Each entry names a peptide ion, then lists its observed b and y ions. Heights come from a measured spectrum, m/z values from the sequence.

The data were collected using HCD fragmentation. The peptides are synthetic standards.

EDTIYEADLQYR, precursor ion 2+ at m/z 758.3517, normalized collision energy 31
175.119  100 y1
245.077  38 b2
338.182  12 y2
346.124  41 b3
459.209  8 b4
466.241  22 y3
579.325  15 y4
636.317  3 y10^2+
765.389  26 y6
894.432  48 y7
1057.495  100 y8
1170.579  9 y9
1271.627  1 y10

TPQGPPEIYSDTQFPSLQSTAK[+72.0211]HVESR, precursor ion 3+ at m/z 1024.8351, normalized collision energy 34
175.119  44 y1
199.108  8 b2
262.151  40 y2
314.164  7 y5^2+
327.166  7 b3
384.188  15 b4
391.194  21 y3
481.241  7 b5
490.262  25 y4
578.293  6 b6
627.321  41 y5
664.352  6 y11^2+
707.336  22 b7
707.868  8 y12^2+
756.394  15 y13^2+
820.420  42 b8
827.437  16 y6
898.474  29 y7
983.483  18 b9
999.522  28 y8
1086.554  74 y9
1185.542  17 b11
1214.612  49 y10
1327.696  13 y11
1414.729  25 y12
1511.781  100 y13
1658.850  13 y14

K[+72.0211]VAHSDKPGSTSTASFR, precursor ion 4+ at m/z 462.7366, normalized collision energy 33
175.119  24 y1
205.113  3 y3^2+
254.648  9 b4^2+
291.156  1 y5^2+
298.164  1 b5^2+
300.192  13 b2
322.187  22 y2
355.677  5 b6^2+
371.229  13 b3
409.219  98 y3
419.725  3 b7^2+
480.257  100 y4
493.239  4 y14^3+
496.762  1 b9^2+
508.288  8 b4
540.278  4 b10^2+
549.941  1 y16^3+
569.796  1 y11^2+
581.304  50 y5
590.801  3 b11^2+
595.320  3 b5
627.310  1 y12^2+
634.318  5 b12^2+
668.336  24 y6
670.826  4 y13^2+
710.347  18 b6
769.384  3 y7
838.442  7 b7
856.416  2 y8
913.437  3 y9
1010.490  7 y10

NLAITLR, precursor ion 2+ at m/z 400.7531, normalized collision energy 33
175.119  42 y1
228.134  21 b2
288.203  10 y2
299.171  8 b3
389.251  29 y3
502.335  38 y4
513.303  1 b5
573.372  100 y5
686.456  4 y6

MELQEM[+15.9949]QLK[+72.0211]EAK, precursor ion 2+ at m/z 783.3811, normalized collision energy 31
147.113  27 y1
218.150  18 y2
261.090  100 b2
347.193  27 y3
374.174  18 b3
468.247  2 y7^2+
502.233  4 b4
547.309  23 y4
596.798  3 y9^2+
610.289  2 b9^2+
631.276  3 b5
653.340  1 y10^2+
660.393  9 y5
710.328  6 b11^2+
778.311  1 b6
788.451  11 y6
906.370  1 b7
935.487  20 y7
1019.454  2 b8
1064.529  18 y8
1192.588  19 y9
1219.570  1 b9
1305.672  5 y10